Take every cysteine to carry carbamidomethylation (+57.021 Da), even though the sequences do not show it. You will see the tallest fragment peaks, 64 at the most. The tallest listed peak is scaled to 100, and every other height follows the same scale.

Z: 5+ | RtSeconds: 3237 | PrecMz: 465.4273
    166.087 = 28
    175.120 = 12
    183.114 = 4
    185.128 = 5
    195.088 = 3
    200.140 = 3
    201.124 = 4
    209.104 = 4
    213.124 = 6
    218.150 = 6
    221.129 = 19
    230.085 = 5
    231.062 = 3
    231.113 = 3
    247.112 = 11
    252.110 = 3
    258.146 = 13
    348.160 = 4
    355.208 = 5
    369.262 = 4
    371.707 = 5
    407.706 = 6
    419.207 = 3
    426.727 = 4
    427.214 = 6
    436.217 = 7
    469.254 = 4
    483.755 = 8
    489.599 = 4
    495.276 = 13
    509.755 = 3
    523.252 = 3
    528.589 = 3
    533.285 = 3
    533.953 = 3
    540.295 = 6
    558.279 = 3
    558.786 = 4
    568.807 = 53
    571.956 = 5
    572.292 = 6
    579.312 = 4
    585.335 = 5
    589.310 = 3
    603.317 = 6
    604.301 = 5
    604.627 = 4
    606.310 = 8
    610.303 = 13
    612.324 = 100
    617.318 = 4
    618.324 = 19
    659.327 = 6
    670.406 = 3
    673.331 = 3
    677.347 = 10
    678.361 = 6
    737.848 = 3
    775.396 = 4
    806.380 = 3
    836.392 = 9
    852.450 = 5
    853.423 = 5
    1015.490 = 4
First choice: VM[+15.9949]TFDDDIRVPFGHAHNHAK
Estimated confidence: high, 99%
Next best: none
PTMs: oxidation on M2
Molecular formula: C102H151N31O30S
Theoretical neutral mass: 2322.0964 Da
Error: +1.6 ppm
Intensity explained: 24%
Cleavages seen: 14 of 19
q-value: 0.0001
Organism: Homo sapiens
Precursor neutral mass: 2322.100 Da
Labelled peaks: y2 = 218.15, y3 = 355.21, y4 = 469.25, y5 = 606.31, y6 = 677.35, y7++ = 407.71, y8++ = 436.22, y9++ = 509.76, y10++ = 558.28, y13+++ = 495.28, y15+++ = 571.96, y16+++ = 610.30, y17+++ = 659.33, b2 = 247.11, b3 = 348.16, y2-H2O = 200.14, y2-NH3 = 201.12, b2-CH4SO = 183.11, int IRV = 369.26, y15+++ M+1 = 572.29

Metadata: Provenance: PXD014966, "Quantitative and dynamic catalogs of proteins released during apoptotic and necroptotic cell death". Species sampled: Homo sapiens. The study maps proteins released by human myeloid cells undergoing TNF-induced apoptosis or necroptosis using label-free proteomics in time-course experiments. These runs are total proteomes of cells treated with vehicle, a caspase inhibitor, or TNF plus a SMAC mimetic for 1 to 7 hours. Urea denaturation and sonication, DTT reduction, iodoacetamide alkylation, LysC/trypsin overnight digestion, C18 StageTip cleanup; label-free LC-MS/MS on Orbitrap instruments. Proteins were digested with trypsin. MS/MS fragmentation: HCD.